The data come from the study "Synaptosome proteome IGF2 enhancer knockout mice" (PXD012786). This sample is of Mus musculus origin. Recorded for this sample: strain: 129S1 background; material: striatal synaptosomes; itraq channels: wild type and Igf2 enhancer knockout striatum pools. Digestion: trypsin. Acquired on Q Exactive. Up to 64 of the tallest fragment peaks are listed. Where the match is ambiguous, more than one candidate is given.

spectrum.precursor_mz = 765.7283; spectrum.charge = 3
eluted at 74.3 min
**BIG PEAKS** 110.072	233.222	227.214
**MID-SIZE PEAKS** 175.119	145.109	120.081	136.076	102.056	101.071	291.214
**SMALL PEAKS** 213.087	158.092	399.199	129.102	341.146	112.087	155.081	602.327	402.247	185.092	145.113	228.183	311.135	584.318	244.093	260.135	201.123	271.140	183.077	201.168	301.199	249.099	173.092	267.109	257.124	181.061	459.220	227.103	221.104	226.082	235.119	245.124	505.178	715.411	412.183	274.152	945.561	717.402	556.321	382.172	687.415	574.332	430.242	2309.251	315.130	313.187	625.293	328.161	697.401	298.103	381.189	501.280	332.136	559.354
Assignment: EAEK[iTRAQ4plex]LESEHPDQAQAILSR (prob. 0.90)
PTMs: an iTRAQ 4-plex tag on K4
Backbone bonds with an ion: 5 of 18
From protein: Spectrin beta chain, non-erythrocytic 1 (Sptbn1, Q62261)
Protein positions: 1018-1036
Protein's organism: Mus musculus
Neutral mass: 2294.163 Da
Order not fixed by the main ion series: E1-K4, E6-A13, A15-S18
Peak annotations: 101.071 (imm Q), 102.056 (a1), 110.072 (imm H), 112.087 (imm R-NH3), 145.109 (cleaved tag), 158.092 (y1-NH3), 173.092 (a2), 175.119 (y1), 183.077 (b2-H2O), 245.124 (y2-NH3), 271.140 (internal-AQA), 313.187 (internal-QAI), 315.130 (internal-DQA), 328.161 (internal-QAQ), 341.146 (internal-PDQ), 399.199 (internal-QAQA), 412.183 (internal-PDQA), 559.354 (y5), 574.332 (a4), 584.318 (b4-H2O), 602.327 (b4), 687.415 (y6), 697.401 (b5-H2O), 715.411 (b5)